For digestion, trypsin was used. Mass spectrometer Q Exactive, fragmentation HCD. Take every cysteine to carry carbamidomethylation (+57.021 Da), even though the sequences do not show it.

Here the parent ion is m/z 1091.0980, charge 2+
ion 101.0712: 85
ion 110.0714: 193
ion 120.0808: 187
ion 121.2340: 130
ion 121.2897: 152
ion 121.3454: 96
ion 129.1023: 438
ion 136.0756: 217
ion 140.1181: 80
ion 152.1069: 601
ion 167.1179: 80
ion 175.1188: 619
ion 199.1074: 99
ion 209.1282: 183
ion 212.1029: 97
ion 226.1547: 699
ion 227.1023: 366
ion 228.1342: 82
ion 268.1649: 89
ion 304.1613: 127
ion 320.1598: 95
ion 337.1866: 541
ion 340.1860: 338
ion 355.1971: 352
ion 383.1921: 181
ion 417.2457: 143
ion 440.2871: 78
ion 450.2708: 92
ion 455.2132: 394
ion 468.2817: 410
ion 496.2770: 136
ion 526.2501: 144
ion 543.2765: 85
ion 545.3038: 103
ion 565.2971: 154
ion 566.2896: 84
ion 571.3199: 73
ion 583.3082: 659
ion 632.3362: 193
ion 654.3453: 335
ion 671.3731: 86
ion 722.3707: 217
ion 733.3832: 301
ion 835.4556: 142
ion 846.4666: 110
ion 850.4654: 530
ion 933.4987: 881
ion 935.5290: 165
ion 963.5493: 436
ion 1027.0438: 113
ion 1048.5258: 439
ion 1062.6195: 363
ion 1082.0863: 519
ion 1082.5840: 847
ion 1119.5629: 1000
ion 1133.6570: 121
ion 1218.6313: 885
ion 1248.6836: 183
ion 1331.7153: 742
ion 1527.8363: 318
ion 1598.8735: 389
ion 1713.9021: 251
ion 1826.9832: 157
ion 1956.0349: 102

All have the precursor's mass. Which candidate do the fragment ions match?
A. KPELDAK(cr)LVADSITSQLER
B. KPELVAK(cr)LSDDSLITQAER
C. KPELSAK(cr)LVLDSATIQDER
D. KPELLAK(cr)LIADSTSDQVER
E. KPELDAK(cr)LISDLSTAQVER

A, that is, KPELDAK(cr)LVADSITSQLER. b and y ions that find a matching peak: 28 for A, 9 for B, 9 for C, 9 for D and 17 for E.

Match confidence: 90%
Peak identities:
175.1188: y1
304.1613: y2
417.2457: y3
545.3038: y4
632.3362: y5
733.3832: y6
846.4666: y7
933.4987: y8
1048.5258: y9
1119.5629: y10
1218.6313: y11
1331.7153: y12
1527.8363: y13
1598.8735: y14
1713.9021: y15
1826.9832: y16
1956.0349: y17
1027.0438: y18^2
226.1547: b2
355.1971: b3
468.2817: b4
583.3082: b5
654.3453: b6
850.4654: b7
963.5493: b8
1062.6195: b9
1133.6570: b10
1248.6836: b11
209.1282: b2-NH3
337.1866: b3-H2O
450.2708: b4-H2O
565.2971: b5-H2O
440.2871: a4
1082.0863: precursor-H2O^2
1082.5840: precursor-NH3^2
199.1074: int PE-CO
227.1023: int PE
268.1649: int AK(cr)
340.1860: int PEL
383.1921: int DAK(cr)
455.2132: int PELD
496.2770: int LDAK(cr)
526.2501: int PELDA
722.3707: int PELDAK(cr)
101.0712: immonium Q